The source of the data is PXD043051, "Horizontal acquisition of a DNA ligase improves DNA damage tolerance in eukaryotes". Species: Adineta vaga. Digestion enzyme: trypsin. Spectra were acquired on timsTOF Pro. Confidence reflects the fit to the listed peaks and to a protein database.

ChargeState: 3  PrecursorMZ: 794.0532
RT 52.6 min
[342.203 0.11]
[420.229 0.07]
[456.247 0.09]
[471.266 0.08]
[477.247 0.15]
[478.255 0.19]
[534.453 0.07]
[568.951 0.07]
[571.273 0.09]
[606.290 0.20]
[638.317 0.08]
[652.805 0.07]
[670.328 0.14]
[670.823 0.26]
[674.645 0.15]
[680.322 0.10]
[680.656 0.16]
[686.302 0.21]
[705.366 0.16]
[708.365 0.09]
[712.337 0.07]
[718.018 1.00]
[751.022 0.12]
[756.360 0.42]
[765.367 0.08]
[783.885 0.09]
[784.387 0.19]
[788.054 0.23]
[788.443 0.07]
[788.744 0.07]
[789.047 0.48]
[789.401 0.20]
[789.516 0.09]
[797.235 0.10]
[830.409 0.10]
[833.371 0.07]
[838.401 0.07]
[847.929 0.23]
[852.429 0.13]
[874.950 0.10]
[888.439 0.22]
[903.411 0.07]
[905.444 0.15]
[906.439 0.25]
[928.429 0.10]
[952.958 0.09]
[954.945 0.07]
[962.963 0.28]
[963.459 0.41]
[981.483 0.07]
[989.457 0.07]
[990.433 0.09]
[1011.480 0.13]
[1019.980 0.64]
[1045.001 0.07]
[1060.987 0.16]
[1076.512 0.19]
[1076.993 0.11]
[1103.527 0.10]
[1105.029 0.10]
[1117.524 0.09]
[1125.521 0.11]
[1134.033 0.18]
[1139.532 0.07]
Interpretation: LDLNDDKNISRDEFVEGC(+57.02)LK (0.99)
PTMs: carbamidomethylation on C18
Monoisotopic mass: 2379.1376 Da
Explained intensity: 61%
Cleavages seen: 17 of 19
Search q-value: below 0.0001
Precursor neutral mass: 2379.138 Da
Order not fixed by the main ion series: S10-D12
Assigned peaks: b3 at 342.203, y3 at 420.229, b4 at 456.247, internal-NISR at 471.266, y4 at 477.247, b5 at 571.273, y5 at 606.290, y11(2+) at 670.328, y17(3+) at 680.322, y17(3+) iso1 at 680.656, b6 at 686.302, y6 at 705.366, y18(3+) at 718.018, b13-17(2+) at 756.360, y13(2+) at 783.885, prec-18(3+) at 788.054, b14(2+) at 838.401, y14(2+) at 847.929, y7 at 852.429, y15(2+) at 905.444, b8 at 928.429, y16(2+) at 962.963, y8-18 at 963.459, y8 at 981.483, y17-17(2+) at 1011.480, y17(2+) at 1019.980, b18(2+) at 1060.987, y18(2+) at 1076.512, b19(2+) at 1117.524, y19-17(2+) at 1125.521, y19(2+) at 1134.033